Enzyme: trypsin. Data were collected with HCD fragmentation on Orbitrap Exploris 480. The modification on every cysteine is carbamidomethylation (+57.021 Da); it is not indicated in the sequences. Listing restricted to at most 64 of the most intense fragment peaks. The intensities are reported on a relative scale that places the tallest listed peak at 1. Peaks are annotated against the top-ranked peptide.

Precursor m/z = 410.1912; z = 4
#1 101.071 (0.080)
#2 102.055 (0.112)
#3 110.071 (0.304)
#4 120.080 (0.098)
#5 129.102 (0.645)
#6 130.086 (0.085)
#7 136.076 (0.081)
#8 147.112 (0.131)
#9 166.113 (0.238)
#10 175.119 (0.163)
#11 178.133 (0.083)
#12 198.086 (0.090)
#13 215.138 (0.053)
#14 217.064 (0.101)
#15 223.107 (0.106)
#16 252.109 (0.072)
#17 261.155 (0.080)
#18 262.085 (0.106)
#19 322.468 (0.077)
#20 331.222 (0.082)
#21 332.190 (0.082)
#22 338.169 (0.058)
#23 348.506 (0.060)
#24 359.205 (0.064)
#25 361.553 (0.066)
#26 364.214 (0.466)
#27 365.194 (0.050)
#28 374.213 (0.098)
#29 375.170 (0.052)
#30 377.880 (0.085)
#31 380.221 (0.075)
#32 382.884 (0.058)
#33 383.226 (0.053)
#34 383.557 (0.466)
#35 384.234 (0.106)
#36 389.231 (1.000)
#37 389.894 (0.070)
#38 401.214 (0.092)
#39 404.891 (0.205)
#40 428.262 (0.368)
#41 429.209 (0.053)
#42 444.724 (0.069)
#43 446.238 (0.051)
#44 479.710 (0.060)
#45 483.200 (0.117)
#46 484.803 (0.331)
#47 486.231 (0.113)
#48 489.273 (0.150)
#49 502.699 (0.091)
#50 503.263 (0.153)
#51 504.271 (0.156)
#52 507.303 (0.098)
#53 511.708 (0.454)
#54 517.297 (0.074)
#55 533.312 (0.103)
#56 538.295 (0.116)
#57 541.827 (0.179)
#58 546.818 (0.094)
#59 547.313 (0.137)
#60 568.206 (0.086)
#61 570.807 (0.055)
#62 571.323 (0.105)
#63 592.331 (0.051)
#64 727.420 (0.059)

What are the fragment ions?
- imm. H, 110.071
- y1-H2O+, 129.102
- y1-NH3+, 130.086
- y1+, 147.112
- b3+, 252.109
- y2+, 261.155
- b10+++, 322.468
- y3+, 332.190
- internal M(+15.99)GLG, 375.170
- y4-NH3+, 429.209
- y4+, 446.238
- b10++, 483.200
- y5-NH3+, 486.231
- b11-H2O++, 502.699
- y5+, 503.263
- b11++, 511.708
- b7+, 568.206

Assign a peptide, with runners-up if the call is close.
GGHSGGDIHM(+15.99)GLGNANK
Chance of being right: 99%
Next best: none close

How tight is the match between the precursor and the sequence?
The deviation from the calculated m/z of 410.1917 is -1.2 ppm.

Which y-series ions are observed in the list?
y1, y2, y3, y4 and y5.